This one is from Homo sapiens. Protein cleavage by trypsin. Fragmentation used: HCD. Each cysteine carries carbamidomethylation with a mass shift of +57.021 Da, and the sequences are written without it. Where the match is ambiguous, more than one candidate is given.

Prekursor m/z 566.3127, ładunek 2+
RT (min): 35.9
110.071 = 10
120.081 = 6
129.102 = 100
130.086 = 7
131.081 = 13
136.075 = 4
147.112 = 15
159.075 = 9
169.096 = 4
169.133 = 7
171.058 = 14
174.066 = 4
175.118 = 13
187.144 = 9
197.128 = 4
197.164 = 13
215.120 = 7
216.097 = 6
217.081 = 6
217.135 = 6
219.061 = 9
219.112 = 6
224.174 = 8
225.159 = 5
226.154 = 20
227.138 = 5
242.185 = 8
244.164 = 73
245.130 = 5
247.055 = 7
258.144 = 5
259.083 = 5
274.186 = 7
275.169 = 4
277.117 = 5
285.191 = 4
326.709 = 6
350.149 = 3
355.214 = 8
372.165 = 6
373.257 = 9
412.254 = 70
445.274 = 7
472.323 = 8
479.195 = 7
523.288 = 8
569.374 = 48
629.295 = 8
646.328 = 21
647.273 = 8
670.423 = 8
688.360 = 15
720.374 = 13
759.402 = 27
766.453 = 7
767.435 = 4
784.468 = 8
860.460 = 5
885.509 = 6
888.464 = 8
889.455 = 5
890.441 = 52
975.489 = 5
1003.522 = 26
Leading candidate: KLMAFQ[Deamidated]PAPK
Confidence in the match: confident, 99%
Mods: deamidation on Q6; Monoisotopic mass: 1130.6158 Da; Explained intensity: 60%; Backbone bonds with an ion: 7 of 9; From protein: Pyrroline-5-carboxylate reductase 2 (PYCR2, Q96C36); Organism: Homo sapiens; Observed mass: 1130.611 Da
Annotated peaks:
110.071 = 10 unknown
120.081 = 6 immonium F
129.102 = 100 y1-H2O
130.086 = 7 y1-NH3
131.081 = 13 unknown
136.075 = 4 unknown
147.112 = 15 y1
159.075 = 9 unknown
169.096 = 4 int. PA
169.133 = 7 unknown
171.058 = 14 unknown
174.066 = 4 unknown
175.118 = 13 unknown
187.144 = 9 unknown
197.128 = 4 unknown
197.164 = 13 unknown
215.120 = 7 unknown
216.097 = 6 unknown
217.081 = 6 unknown
217.135 = 6 int. LM-CO
219.061 = 9 unknown
219.112 = 6 int. AF
224.174 = 8 b2-H2O
225.159 = 5 b2-NH3
226.154 = 20 y2-H2O
227.138 = 5 y2-NH3
242.185 = 8 b2
244.164 = 73 y2
245.130 = 5 int. LM
247.055 = 7 unknown
258.144 = 5 unknown
259.083 = 5 unknown
274.186 = 7 unknown
275.169 = 4 unknown
277.117 = 5 int. FQ[Deamidated]
285.191 = 4 unknown
326.709 = 6 unknown
350.149 = 3 int. MAF
355.214 = 8 b3-H2O
372.165 = 6 unknown
373.257 = 9 unknown
412.254 = 70 y4
445.274 = 7 unknown
472.323 = 8 unknown
479.195 = 7 int. MAFQ[Deamidated]
523.288 = 8 unknown
569.374 = 48 unknown
629.295 = 8 unknown
646.328 = 21 unknown
647.273 = 8 unknown
670.423 = 8 unknown
688.360 = 15 y6
720.374 = 13 b6
759.402 = 27 y7
766.453 = 7 unknown
767.435 = 4 unknown
784.468 = 8 unknown
860.460 = 5 unknown
885.509 = 6 unknown
888.464 = 8 b8
889.455 = 5 unknown
890.441 = 52 y8
975.489 = 5 unknown
1003.522 = 26 y9